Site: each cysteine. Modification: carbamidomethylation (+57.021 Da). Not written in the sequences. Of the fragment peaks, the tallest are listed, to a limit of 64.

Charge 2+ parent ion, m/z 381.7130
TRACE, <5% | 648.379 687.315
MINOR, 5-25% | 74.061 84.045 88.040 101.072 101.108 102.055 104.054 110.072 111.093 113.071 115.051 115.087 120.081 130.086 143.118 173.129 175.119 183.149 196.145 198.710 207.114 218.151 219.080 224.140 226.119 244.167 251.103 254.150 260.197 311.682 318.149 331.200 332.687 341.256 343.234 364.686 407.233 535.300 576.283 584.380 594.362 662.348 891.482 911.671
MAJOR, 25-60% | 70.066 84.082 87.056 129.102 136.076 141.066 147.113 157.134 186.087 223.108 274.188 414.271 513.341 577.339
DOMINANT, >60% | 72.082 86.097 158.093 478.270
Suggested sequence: NAVAM[+15.9949]LK
Probability correct: 99%
PTMs: oxidation on M5
Monoisotopic mass: 761.4106 Da
Explained intensity: 56%
Cleavages seen: 6 of 6
Measured neutral mass: 761.411 Da
Peak annotations:
147.113  y1
260.197  y2
407.233  y3
478.270  y4
577.339  y5
648.379  y6
186.087  b2
129.102  y1-H2O
130.086  y1-NH3
343.234  y3-CH4SO
414.271  y4-CH4SO
513.341  y5-CH4SO
584.380  y6-CH4SO
87.056  a1
158.093  a2
318.149  int. VAM[+15.9949]
72.082  imm(V)
84.082  imm(K-NH3)
86.097  imm(L/I)
101.108  imm(K)
104.054  imm(M)

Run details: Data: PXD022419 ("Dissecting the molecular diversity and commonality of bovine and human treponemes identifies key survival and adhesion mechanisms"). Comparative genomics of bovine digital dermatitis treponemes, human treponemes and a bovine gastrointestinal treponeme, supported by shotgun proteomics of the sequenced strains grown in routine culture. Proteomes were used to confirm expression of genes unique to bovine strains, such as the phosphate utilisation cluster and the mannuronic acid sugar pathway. Recorded for this sample: organism: Treponema phagedenis; material: cell pellet. Proteolytic enzyme: trypsin. Spectra were acquired on Q Exactive.